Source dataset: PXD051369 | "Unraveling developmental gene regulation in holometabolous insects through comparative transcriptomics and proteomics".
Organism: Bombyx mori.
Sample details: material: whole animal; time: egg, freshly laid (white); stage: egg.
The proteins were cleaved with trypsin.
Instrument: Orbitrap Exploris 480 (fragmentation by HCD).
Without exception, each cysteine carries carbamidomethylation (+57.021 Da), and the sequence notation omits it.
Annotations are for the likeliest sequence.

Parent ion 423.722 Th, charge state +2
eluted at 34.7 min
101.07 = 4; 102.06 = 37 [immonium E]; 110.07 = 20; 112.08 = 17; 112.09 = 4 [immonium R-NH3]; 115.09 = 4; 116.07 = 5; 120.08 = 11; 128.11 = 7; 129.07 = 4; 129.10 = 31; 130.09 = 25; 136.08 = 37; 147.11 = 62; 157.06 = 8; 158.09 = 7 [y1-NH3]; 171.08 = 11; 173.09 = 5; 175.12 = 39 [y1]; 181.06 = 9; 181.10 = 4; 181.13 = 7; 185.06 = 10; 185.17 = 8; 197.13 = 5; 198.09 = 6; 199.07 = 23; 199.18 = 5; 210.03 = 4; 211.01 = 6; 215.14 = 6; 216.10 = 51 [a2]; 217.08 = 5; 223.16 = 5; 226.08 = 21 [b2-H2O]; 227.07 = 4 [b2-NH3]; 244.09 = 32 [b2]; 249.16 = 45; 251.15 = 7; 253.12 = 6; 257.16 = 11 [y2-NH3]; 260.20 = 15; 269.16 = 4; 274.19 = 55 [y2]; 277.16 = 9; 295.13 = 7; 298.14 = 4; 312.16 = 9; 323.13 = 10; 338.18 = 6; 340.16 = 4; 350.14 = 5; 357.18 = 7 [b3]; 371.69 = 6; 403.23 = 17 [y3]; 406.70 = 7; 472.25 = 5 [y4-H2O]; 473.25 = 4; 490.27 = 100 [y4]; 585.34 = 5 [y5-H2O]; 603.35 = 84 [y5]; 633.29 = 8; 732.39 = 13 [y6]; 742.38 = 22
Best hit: NELSEVR, probability 0.99
Chemical formula: C34H59N11O14; Monoisotopic mass: 845.4243 Da; Bond coverage: 6 of 6; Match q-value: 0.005; Protein: Gephyrin (BmGphn, A0A2Z6BY24); Location: 156-162; Protein's organism: Bombyx mori; Neutral mass: 845.429 Da; Order taken from the database: none